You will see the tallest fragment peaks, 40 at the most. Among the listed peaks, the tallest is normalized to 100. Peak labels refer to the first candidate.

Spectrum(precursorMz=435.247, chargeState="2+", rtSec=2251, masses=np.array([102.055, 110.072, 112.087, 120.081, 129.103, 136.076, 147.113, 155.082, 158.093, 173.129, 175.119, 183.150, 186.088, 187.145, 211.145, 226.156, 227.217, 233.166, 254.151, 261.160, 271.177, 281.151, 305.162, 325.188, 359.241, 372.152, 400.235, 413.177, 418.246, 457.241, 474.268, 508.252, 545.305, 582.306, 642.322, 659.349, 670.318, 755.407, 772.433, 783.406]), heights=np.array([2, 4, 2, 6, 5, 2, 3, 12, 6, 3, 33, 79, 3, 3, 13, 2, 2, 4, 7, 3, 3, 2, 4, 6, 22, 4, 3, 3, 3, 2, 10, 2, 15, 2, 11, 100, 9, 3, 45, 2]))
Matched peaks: y1 +R at 175.119 | y3 +AL at 359.241 | y4 +D at 474.268 | y5 +A at 545.305 | y6 +N at 659.349 | y7 +I at 772.433 | b2 +PI at 211.145 | b3 +N at 325.188 | y1-NH3 at 158.093 | y2-NH3 at 271.177 | y4-NH3 at 457.241 | y6-NH3 at 642.322 | y7-NH3 at 755.407 | a2 at 183.150 | int(NA) at 186.088 | int(NADA) at 372.152 | imm R-NH3 at 112.087
Interpretation: PINADALR - secure, 99%
Modifications: none; Chemical formula: C37H64N12O12; Intensity explained: 80%; Backbone bonds with an ion: 6 of 7; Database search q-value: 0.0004; Protein's organism: Danio rerio; Order not shown by the fragments: A6-L7

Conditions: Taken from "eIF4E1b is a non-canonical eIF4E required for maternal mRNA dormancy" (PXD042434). The sample was prepared from Danio rerio. The peptides result from digestion with trypsin. How were the ions fragmented? By HCD.